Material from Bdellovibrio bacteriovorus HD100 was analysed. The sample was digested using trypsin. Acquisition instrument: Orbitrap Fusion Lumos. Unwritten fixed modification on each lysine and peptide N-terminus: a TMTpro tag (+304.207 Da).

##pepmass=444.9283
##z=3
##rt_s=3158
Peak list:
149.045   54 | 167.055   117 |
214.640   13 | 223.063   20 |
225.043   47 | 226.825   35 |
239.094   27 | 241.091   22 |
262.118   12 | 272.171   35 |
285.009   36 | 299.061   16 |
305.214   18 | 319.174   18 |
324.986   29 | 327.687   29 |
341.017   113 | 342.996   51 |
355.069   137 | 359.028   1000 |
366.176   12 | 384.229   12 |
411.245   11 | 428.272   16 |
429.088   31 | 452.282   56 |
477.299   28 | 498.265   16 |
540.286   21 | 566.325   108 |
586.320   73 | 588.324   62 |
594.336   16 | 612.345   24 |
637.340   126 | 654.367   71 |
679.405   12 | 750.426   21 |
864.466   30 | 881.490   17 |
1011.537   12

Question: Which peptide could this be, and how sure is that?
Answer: FNLPERPR
Confidence: 0.99

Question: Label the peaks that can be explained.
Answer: y5-17 = 637.340, b2 = 566.325, y5 = 654.367, b1 = 452.282, y2 = 272.171, y7-17 = 864.466, y5^2+ = 327.687, y4-17 = 540.286, y6-17 = 750.426, tag ion = 305.214, y5-17^2+ = 319.174, y7 = 881.490, y3 = 428.272, y3^2+ = 214.640, y6^2+ = 384.229, b3 = 679.405, y3-17 = 411.245

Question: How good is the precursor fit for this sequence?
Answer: The calculated m/z comes out at 444.9284, for an error of -0.3 ppm.

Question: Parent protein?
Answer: UvrABC system protein C (uvrC, Q6MKS2), residues 394 to 401.

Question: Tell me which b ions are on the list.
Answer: b1, b2 and b3.

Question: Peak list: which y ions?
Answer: y2, y3, y5, y6 and y7.